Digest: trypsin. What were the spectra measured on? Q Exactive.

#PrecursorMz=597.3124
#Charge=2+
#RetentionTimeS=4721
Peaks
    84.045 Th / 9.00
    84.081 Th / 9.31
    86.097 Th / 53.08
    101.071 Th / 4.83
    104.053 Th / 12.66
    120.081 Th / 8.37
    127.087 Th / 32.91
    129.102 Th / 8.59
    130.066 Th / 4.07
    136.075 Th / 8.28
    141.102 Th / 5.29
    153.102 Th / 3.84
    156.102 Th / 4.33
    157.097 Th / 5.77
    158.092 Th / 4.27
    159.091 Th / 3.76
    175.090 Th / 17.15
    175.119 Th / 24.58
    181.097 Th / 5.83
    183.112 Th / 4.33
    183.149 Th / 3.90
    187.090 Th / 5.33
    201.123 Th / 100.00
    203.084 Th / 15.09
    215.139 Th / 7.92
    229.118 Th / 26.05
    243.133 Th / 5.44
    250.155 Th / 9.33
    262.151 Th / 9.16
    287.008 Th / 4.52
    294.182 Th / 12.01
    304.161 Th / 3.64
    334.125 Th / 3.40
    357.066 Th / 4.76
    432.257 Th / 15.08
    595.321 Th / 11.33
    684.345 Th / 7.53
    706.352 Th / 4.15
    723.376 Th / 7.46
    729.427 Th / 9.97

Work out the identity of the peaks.
175.119 is y1 +R, 262.151 is y2 +S, 432.257 is y4 +GL, 595.321 is y5 +Y, 723.376 is y6 +Q, 229.118 is b2 +DI, 158.092 is y1-NH3, 706.352 is y6-NH3, 201.123 is a2, 215.139 is LE-CO internal, 243.133 is LE internal, 84.045 is imm E-H2O, 86.097 is imm L/I, 101.071 is imm Q, 136.075 is imm Y

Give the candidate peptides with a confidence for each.
DILEQYGLSR (99%)

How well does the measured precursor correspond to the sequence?
The deviation from the calculated m/z of 597.3117 is +1.2 ppm.

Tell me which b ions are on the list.
b2.